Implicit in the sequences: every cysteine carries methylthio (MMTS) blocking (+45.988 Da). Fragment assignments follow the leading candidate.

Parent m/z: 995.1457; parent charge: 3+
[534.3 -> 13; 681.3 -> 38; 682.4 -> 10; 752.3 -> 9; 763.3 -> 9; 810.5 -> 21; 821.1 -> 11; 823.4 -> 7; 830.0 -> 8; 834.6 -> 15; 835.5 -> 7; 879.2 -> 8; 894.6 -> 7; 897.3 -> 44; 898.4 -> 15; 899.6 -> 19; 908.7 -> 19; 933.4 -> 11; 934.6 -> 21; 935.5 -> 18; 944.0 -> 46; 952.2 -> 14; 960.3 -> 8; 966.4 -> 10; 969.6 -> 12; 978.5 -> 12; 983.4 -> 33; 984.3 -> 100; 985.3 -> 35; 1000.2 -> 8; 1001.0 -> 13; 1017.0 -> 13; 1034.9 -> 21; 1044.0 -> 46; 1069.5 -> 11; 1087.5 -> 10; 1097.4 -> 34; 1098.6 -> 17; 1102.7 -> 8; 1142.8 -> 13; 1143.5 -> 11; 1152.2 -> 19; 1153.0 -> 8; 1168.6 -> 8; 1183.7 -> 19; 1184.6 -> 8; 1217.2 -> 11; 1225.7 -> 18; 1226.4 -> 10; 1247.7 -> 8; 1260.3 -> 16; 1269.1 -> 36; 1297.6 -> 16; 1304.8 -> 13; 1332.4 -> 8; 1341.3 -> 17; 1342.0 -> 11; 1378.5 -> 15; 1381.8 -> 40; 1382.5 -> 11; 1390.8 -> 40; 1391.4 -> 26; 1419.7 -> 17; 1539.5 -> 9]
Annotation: 534.3 y6, 681.3 y7 +F, 810.5 y8 +E, 897.3 y9 +S, 984.3 y10 +S, 1097.4 y11 +I, 1168.6 y12 +A, 1297.6 y13 +E, 960.3 y19(2+), 1017.0 y20(2+) +I, 1183.7 y23(2+) +YAV, 1247.7 y24(2+) +Q, 1304.8 y25(2+) +N, 1378.5 y26(2+) +F, 908.7 b16(2+), 944.0 b17(2+) +A, 1044.0 b19(2+) +IS, 1087.5 b20(2+) +S, 1152.2 b21(2+) +E, 1225.7 b22(2+) +F, 1269.1 b23(2+) +S, 1341.3 b25(2+) +GS, 1390.8 b26(2+) +V, 879.2 y9-18, 966.4 y10-18, 763.3 b6-18, 933.4 b8-18, 899.6 b16-18(2+), 1260.3 b23-18(2+), 1381.8 b26-18(2+), 682.4 y7 M+1, 898.4 y9 M+1, 985.3 y10 M+1, 1098.6 y11 M+1
Assignment: EVFNQYAVIAGHDIEEAISSEFSGSVGK
Match confidence: 99%
Mods: none | Formula: C132H199N33O46 | Theoretical neutral mass: 2982.4247 Da | Bond coverage: 17 of 27 | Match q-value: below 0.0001 | Precursor neutral mass: 2982.415 Da | Order not fixed by the main ion series: E1-V2, Y6-V8, A10-E15, G24-S25, G27-K28

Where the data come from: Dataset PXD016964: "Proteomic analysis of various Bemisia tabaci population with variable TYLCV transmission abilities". The biological source of the sample is Bemisia tabaci. Experimental condition: material: whole adult insects; medium: cotton seedlings. The proteins were cleaved with trypsin. The experiment used LTQ Orbitrap Velos as its mass spectrometer. Fragment tolerance: 0.5 m/z.